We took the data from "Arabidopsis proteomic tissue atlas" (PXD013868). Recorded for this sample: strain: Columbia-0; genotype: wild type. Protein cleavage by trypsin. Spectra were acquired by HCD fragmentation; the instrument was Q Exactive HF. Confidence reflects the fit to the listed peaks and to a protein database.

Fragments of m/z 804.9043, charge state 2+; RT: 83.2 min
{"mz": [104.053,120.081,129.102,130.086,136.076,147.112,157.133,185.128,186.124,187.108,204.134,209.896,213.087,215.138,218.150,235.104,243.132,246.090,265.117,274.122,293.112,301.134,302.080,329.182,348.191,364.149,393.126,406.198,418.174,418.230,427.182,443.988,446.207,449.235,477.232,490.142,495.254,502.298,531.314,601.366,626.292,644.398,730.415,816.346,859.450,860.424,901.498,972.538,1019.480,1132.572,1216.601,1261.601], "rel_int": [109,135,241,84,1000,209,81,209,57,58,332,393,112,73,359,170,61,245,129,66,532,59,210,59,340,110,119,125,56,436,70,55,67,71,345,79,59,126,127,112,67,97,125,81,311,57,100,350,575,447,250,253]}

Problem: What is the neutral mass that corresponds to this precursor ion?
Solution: It is 1607.794 Da, since (m/z − 1.00728) × 2 gives that value.

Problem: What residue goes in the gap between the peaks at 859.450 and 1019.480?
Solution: The gap amounts to 160.030; the matching residue is cysteine (C) with carbamidomethylation at residue mass 160.031.

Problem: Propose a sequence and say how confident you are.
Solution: LAYELC(+57.02)EEVNALGK
How sure: 99%
Also possible: none close

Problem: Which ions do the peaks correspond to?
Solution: 147.112 = y(1), 204.134 = y(2), 502.298 = y(5), 601.366 = y(6), 730.415 = y(7), 859.450 = y(8), 1019.480 = y(9), 1132.572 = y(10), 1261.601 = y(11), 185.128 = b(2), 348.191 = b(3), 477.232 = b(4), 129.102 = y(1)-H2O, 130.086 = y(1)-NH3, 186.124 = y(2)-H2O, 187.108 = y(2)-NH3, 157.133 = a(2), 449.235 = a(4), 215.138 = internal-EL-CO, 243.132 = internal-EL, 265.117 = internal-YE-CO, 274.122 = internal-LC(+57.02), 293.112 = internal-YE, 364.149 = internal-AYE, 406.198 = internal-YEL, 136.076 = imm Y

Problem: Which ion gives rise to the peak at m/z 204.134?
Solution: m/z 204.134, ion y(2), the last 2 residues (GK), charge 1+.